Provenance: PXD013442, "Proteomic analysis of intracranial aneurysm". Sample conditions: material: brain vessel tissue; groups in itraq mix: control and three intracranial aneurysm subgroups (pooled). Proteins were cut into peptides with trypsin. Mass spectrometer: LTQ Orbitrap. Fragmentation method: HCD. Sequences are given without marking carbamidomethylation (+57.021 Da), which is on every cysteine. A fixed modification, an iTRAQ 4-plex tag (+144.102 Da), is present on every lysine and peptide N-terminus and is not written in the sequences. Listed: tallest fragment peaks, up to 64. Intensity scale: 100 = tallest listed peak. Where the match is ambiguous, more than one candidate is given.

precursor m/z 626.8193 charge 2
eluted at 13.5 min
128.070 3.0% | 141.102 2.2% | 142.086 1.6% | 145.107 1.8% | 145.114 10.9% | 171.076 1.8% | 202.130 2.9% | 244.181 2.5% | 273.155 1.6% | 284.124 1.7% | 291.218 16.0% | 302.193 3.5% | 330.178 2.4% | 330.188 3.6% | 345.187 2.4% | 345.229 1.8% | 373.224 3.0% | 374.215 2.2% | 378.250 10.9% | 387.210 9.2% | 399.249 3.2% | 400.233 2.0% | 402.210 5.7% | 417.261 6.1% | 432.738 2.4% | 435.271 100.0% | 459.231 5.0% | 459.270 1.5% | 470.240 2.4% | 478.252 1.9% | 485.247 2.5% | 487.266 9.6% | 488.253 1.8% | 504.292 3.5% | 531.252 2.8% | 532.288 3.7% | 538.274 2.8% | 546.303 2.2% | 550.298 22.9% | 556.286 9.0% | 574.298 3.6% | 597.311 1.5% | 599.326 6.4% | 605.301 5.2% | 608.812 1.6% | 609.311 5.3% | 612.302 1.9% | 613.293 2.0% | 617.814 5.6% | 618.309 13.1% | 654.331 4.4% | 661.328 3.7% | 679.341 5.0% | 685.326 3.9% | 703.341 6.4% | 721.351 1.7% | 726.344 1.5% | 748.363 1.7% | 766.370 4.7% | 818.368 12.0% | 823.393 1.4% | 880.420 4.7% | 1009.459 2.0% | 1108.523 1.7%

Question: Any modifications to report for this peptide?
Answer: Yes. The peptide carries the following: deamidation on N6.

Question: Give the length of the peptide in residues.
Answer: Number of residues: 9.

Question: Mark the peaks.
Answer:
y1 291.218
y2 378.250
y3 435.271
y4 550.298
y5 679.341
y6 766.370
y7 880.420
y8 1009.459
b1 244.181
b2 373.224
b3 487.266
b4 574.298
b5 703.341
b6 818.368
y3-H2O 417.261
y4-H2O 532.288
y5-H2O 661.328
y6-H2O 748.363
b3-NH3 470.240
b4-H2O 556.286
b5-H2O 685.326
a2 345.229
a3 459.270
a4 546.303
prec-H2O++ 617.814
prec-NH3++ 618.309

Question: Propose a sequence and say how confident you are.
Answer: VENSEN(deam)GSK - 0.90

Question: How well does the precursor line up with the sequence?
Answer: Against the calculated m/z of 626.8166, the error is +4.3 ppm.

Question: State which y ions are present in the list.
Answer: y1, y2, y3, y4, y5, y6, y7 and y8.

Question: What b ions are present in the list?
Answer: b1, b2, b3, b4, b5 and b6.